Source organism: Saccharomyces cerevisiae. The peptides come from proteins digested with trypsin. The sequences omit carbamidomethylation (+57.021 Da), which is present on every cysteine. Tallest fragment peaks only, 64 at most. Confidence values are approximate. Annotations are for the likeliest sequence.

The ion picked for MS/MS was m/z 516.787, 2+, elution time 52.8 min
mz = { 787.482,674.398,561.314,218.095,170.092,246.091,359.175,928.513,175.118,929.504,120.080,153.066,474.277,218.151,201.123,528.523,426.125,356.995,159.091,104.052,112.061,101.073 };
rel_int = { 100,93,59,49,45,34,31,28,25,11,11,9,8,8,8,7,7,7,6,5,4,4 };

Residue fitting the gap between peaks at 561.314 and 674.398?
Observed 113.084, residue mass 113.084, matched to leucine or isoleucine (L/I).

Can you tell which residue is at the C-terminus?
R, arginine.

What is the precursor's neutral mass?
Computed: 1031.559 Da. Method: (m/z − 1.00728) × 2.

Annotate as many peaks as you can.
y_1 175.118, y_4 561.314, y_5 674.398, y_6 787.482, b_2 246.091, b_3 359.175, a_2 218.095, int LS 201.123, M immonium 104.052, W immonium 159.091

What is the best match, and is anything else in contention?
NMLLSWLR 99%

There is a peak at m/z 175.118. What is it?
m/z 175.118 is identified as y_1, representing the last residue (R), charge 1+.